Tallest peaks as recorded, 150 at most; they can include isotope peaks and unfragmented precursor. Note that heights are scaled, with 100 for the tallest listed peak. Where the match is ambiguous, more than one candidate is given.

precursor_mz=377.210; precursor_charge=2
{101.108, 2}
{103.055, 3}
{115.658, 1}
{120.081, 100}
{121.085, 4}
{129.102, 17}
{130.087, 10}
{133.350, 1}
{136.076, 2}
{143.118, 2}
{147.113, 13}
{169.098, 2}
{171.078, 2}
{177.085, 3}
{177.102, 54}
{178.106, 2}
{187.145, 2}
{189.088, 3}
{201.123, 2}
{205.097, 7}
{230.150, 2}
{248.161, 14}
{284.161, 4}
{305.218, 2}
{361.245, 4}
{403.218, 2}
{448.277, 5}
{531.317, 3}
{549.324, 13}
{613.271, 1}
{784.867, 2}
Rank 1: GFTSLTK 99%
Modifications: none
Calculated monoisotopic mass: 752.4069 Da
Bond coverage: 5 of 6
Species: Cupriavidus necator
Stretches of unproven order: G1-F2
Interpreted peaks: immonium F at 120.081, a2 at 177.102, y1-H2O at 129.102, y2 at 248.161, y5 at 549.324, y1 at 147.113, y1-NH3 at 130.087, b2 at 205.097, y4 at 448.277, immonium F isotope at 121.085, y3 at 361.245, y5-H2O at 531.317, int(TS) at 189.088, a2 isotope at 178.106, y2-H2O at 230.150, int(TSLT) at 403.218, int(SL) at 201.123, int(TS-H2O) at 171.078, immonium K at 101.108

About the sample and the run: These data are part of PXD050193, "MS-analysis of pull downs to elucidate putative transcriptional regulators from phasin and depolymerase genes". The sample was taken from Cupriavidus necator H16. Sample conditions: strain: Re2058/pCB113 (derived from H16); material: promoter pull-down eluate from crude protein extract; medium: mineral salts medium with canola oil and urea; treatment: promoter DNA pull-down. Proteins were subjected to digestion with trypsin. The mass spectrometer used for acquisition was Q Exactive HF. Fragment peaks have been charge-reduced to 1+ wherever their charge could be determined.